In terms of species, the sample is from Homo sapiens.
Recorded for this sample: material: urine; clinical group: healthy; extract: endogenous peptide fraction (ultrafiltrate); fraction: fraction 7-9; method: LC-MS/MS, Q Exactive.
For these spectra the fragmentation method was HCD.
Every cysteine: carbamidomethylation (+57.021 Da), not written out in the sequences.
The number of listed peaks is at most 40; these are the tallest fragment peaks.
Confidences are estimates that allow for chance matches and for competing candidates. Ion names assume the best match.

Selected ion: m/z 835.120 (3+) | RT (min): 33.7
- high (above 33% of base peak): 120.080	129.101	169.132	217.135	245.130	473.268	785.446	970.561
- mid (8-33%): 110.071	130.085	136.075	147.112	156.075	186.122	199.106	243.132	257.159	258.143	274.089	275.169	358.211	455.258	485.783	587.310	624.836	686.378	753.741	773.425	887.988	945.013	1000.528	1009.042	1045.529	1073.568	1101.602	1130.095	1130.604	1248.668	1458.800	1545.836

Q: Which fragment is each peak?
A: 120.080 = Imm-F | 129.101 = y1-H2O+ | 130.085 = y1-NH3+ | 147.112 = y1+ | 186.122 = GK internal | 199.106 = PT internal | 217.135 = a2+ | 243.132 = IE internal | 245.130 = b2+ | 257.159 = y2-H2O+ | 258.143 = y2-NH3+ | 275.169 = y2+ | 358.211 = b3+ | 455.258 = y4-H2O+ | 473.268 = y4+ | 485.783 = y9++ | 587.310 = y5+ | 624.836 = y11++ | 686.378 = y6+ | 753.741 = y20+++ | 773.425 = y14++ | 785.446 = y7+ | 887.988 = y16++ | 945.013 = y17++ | 970.561 = y9+ | 1000.528 = y18-NH3++ | 1009.042 = y18++ | 1045.529 = b9+ | 1073.568 = y19++ | 1101.602 = y10+ | 1130.095 = y20++ | 1130.604 = y20++ 13C | 1248.668 = y11+ | 1458.800 = y13+ | 1545.836 = y14+

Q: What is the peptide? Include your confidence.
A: LMIEQNTKSPLFMGKVVNPTQK (very strong)